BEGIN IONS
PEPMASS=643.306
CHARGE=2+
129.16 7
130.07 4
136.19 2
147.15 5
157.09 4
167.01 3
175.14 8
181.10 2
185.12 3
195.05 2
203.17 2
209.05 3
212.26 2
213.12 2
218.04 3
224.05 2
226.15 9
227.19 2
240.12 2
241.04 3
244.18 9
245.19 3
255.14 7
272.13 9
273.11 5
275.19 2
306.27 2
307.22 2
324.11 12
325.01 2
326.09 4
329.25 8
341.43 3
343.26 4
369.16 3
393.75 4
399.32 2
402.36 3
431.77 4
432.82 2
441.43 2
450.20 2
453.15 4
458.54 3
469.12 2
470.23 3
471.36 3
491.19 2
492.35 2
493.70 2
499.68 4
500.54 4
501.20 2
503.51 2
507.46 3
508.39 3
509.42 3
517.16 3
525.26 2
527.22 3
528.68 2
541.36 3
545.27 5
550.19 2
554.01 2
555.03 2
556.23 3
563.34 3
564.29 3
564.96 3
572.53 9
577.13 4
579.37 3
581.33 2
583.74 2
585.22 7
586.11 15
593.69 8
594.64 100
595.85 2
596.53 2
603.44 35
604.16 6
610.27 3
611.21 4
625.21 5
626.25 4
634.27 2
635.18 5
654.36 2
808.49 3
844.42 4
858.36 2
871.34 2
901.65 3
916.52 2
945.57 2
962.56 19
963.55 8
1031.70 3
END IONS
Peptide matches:
* RS[+79.9663]PGPGPSPTPR, probability 0.98
Formula: C51H85N18O19P
Explained intensity: 38%
Cleavages seen: 5 of 11
Precursor neutral mass: 1284.597 Da
Assigned peaks:
m/z 594.64: prec-H3PO4²⁺
m/z 962.56: y10
m/z 324.11: b2
m/z 272.13: y2
m/z 226.15: b2-H3PO4
m/z 963.55: y10 isotope
m/z 175.14: y1
m/z 129.16: a1
m/z 255.14: y2-NH3
m/z 157.09: y1-H2O
m/z 808.49: y8
m/z 470.23: y4
m/z 307.22: b2-NH3
m/z 916.52: b10-H3PO4

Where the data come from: The biological source of the sample is Mus musculus. What were the spectra measured on? Orbitrap Fusion Lumos. Expect fragment mass errors of up to 0.5 m/z.